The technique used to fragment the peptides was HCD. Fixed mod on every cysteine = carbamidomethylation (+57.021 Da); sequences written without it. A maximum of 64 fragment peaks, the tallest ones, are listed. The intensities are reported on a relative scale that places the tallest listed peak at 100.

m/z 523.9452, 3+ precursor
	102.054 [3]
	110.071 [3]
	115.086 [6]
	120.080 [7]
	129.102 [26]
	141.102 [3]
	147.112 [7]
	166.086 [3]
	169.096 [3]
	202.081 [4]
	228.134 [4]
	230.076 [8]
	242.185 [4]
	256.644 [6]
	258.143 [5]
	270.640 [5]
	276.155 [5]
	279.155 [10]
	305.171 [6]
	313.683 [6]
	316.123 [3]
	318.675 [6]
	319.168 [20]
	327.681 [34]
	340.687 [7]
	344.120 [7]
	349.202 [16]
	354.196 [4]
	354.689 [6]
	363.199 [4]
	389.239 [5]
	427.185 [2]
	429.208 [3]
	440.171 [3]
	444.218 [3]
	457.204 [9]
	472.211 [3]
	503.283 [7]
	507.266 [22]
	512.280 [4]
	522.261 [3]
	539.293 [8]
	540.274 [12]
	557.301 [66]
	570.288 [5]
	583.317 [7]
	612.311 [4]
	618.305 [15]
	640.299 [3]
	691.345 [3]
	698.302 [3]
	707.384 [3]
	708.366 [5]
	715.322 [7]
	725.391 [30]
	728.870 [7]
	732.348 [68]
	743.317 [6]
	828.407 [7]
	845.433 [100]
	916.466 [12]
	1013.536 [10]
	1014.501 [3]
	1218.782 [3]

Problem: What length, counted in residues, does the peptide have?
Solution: 14 residues.

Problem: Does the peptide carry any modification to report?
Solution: None to report.

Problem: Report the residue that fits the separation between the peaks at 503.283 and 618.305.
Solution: The spacing of 115.022 matches aspartate (D), whose residue mass is 115.027.

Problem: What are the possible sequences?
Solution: IKNSNPALNDNLEK
Estimated confidence: confident, 99%

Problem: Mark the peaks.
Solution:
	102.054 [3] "Imm-E"
	110.071 [3] "?"
	115.086 [6] "?"
	120.080 [7] "?"
	129.102 [26] "y1-H2O"
	141.102 [3] "internal PA-CO"
	147.112 [7] "y1"
	166.086 [3] "?"
	169.096 [3] "internal PA"
	202.081 [4] "internal NS"
	228.134 [4] "internal LN"
	230.076 [8] "internal ND"
	242.185 [4] "b2"
	256.644 [6] "?"
	258.143 [5] "y2-H2O"
	270.640 [5] "b5-NH3^2"
	276.155 [5] "y2"
	279.155 [10] "b5^2"
	305.171 [6] "?"
	313.683 [6] "?"
	316.123 [3] "internal NSN"
	318.675 [6] "b6-H2O^2"
	319.168 [20] "b6-NH3^2"
	327.681 [34] "b6^2"
	340.687 [7] "?"
	344.120 [7] "internal NDN"
	349.202 [16] "?"
	354.196 [4] "b7-H2O^2"
	354.689 [6] "b7-NH3^2"
	363.199 [4] "b7^2"
	389.239 [5] "y3"
	427.185 [2] "?"
	429.208 [3] "?"
	440.171 [3] "?"
	444.218 [3] "internal KNSN"
	457.204 [9] "internal LNDN"
	472.211 [3] "?"
	503.283 [7] "y4"
	507.266 [22] "y9^2"
	512.280 [4] "?"
	522.261 [3] "?"
	539.293 [8] "b5-H2O"
	540.274 [12] "b5-NH3"
	557.301 [66] "b5"
	570.288 [5] "?"
	583.317 [7] "?"
	612.311 [4] "?"
	618.305 [15] "y5"
	640.299 [3] "?"
	691.345 [3] "?"
	698.302 [3] "?"
	707.384 [3] "b7-H2O"
	708.366 [5] "b7-NH3"
	715.322 [7] "y6-NH3"
	725.391 [30] "b7"
	728.870 [7] "y13^2"
	732.348 [68] "y6"
	743.317 [6] "?"
	828.407 [7] "y7-NH3"
	845.433 [100] "y7"
	916.466 [12] "y8"
	1013.536 [10] "?"
	1014.501 [3] "?"
	1218.782 [3] "?"

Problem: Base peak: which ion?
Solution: The annotation at m/z 845.433 is y7, which stands for the last 7 residues (LNDNLEK), charge 1+.

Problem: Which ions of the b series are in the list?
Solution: b2, b5, b6 and b7.

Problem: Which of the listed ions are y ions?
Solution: y1, y2, y3, y4, y5, y6, y7, y8, y9 and y13.